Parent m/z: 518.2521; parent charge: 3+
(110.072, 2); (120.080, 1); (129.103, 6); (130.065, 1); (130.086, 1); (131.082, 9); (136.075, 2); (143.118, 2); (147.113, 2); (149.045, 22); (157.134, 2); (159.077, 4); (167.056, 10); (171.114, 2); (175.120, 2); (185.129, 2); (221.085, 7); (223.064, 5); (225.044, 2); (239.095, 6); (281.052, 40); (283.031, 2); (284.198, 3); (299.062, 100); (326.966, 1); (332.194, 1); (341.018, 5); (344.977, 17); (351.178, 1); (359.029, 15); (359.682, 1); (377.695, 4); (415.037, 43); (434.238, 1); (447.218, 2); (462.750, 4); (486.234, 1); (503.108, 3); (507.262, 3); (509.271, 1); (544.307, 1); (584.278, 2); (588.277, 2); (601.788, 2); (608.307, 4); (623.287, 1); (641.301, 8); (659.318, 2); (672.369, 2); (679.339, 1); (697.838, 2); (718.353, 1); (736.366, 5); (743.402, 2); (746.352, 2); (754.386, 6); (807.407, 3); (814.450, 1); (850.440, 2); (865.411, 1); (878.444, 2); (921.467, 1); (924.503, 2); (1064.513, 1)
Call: SASDKWAAGATGM[+15.9949]GVK (confidence 0.90)
Modified residues: oxidation on M13; Formula: C65H105N19O23S; Monoisotopic mass: 1551.7351 Da; Precursor mass error: -0.4 ppm; Intensity explained: 13%; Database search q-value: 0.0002; Species: Vibrio cholerae; Order not shown by the fragments: S1-A2, S3-K5, G12-V15
Fragment assignments:
- y1-H2O, 129.103
- y1-NH3, 130.086
- a2, 131.082
- y1, 147.113
- b2, 159.077
- y8-H2O²⁺, 359.682
- y5, 507.262
- y6-CH4SO, 544.307
- y6, 608.307
- y8-CH4SO, 672.369
- y7, 679.339
- y14²⁺, 697.838
- y8-H2O, 718.353
- y8, 736.366
- y9-CH4SO, 743.402
- b7, 746.352
- y9, 807.407
- y10, 878.444
- y11, 1064.513

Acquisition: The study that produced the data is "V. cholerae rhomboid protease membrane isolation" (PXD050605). In terms of species, the sample is from Vibrio cholerae O1 biovar El Tor str. N16961. Sample conditions: strain: N16961; material: membrane fraction; fraction: gel band 10. Digestion protease: trypsin. For these measurements the instrument was Orbitrap Fusion Lumos.